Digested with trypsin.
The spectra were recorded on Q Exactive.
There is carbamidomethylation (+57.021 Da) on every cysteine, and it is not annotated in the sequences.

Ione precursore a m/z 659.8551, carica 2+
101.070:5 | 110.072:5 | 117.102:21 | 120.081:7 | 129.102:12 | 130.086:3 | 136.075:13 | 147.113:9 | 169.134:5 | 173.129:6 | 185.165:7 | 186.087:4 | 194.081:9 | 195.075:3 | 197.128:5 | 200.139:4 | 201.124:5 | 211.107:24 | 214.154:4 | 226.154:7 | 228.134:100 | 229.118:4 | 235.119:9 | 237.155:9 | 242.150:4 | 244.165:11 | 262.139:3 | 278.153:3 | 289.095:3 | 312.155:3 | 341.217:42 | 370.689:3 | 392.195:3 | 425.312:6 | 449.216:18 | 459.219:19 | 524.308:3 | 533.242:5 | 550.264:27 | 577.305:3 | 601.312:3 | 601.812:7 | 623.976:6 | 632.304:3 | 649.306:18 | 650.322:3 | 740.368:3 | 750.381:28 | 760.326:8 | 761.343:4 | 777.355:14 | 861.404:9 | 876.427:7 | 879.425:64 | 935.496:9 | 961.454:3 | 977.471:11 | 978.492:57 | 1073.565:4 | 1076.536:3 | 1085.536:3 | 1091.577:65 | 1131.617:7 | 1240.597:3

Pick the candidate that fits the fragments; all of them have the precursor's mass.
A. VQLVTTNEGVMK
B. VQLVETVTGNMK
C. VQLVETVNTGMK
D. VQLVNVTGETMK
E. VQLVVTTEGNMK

VQLVETVTGNMK, candidate B. Counting the matched b and y ions gives 7 for A, 11 for B, 9 for C, 7 for D and 9 for E.

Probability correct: 0.99
Peak annotations: y1 147.113, y2 278.153, y3 392.195, y4 449.216, y5 550.264, y7 750.381, y8 879.425, y9 978.492, y10 1091.577, b2 228.134, b3 341.217, y1-H2O 129.102, y1-NH3 130.086, y5-NH3 533.242, y6-NH3 632.304, y8-H2O 861.404, y10-H2O 1073.565, y11-H2O 2+ 601.312, y11-NH3 2+ 601.812, b2-NH3 211.107, a2 200.139, internal-TV-CO 173.129, internal-TV 201.124, internal-QL-CO 214.154, internal-VE 229.118, internal-QL 242.150, Imm-Q 101.070
Looks chimeric with: TQLPHYYVTVQCQVDK/3 at m/z 660.33, with y2 262.139, b5 577.305, b6 740.368, y6 777.355, y7 876.427, y8 977.471, y9 1076.536